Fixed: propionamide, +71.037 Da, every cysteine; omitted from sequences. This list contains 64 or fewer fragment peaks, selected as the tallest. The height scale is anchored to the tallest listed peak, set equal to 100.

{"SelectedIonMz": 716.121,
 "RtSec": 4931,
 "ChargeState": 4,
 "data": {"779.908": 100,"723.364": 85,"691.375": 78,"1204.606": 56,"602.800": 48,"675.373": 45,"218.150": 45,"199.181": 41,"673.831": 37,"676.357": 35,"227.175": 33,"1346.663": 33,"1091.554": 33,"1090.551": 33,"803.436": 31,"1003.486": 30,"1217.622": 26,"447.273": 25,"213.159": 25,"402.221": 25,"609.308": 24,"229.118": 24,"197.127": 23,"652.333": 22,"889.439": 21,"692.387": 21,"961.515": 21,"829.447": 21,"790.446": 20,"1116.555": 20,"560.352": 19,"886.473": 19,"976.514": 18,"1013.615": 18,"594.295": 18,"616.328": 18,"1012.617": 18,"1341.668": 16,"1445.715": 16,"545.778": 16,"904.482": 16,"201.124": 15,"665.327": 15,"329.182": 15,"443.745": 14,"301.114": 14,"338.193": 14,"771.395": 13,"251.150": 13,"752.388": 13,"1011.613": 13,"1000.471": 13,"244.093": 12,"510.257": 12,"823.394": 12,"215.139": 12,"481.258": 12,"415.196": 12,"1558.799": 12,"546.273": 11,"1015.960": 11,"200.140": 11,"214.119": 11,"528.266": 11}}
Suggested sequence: PVIHIDQTGENVLVETLNHELYEAK
Confidence: 0.99
Chemical formula: C127H201N33O42
Matched intensity: 75%
Cleavages seen: 19 of 24
Protein: Amine oxidase [flavin-containing] B (MAOB, P56560)
Location: 234-258
Taxon: Bos taurus
Assigned peaks:
y2 218.15
y4 510.26
y6 752.39
y7 889.44
y8 1003.49
y9 1116.56
y10 1217.62
y10^2+ 609.31
y11 1346.66
y11^2+ 673.83
y12 1445.72
y12^2+ 723.36
y13 1558.80
y13^2+ 779.91
y14^2+ 829.45
y15^2+ 886.47
b2 197.13
b4 447.27
b5 560.35
b6 675.37
b6^2+ 338.19
b7 803.44
b7^2+ 402.22
b8 904.48
b9 961.52
b9^2+ 481.26
b10 1090.55
b10^2+ 545.78
b11 1204.61
b11^2+ 602.80
b12^2+ 652.33
y2-H2O 200.14
y2-NH3 201.12
y3-H2O 329.18
y11-NH3^2+ 665.33
y13-NH3^2+ 771.40
b8-H2O^2+ 443.75
b11-NH3^2+ 594.30
int. VI 213.16
int. NV 214.12
int. TL 215.14
int. ID 229.12
int. DQ 244.09
int. IH 251.15
int. GEN 301.11
b10 iso1 1091.55

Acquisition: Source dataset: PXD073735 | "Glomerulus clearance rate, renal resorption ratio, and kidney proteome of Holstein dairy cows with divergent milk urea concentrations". The sample is from Bos taurus. The sample: strain: German Holstein; material: kidney cortex and medulla; medium: total mixed ration, 15% crude protein. Proteins were cut into peptides with trypsin. The data come from Q Exactive HF.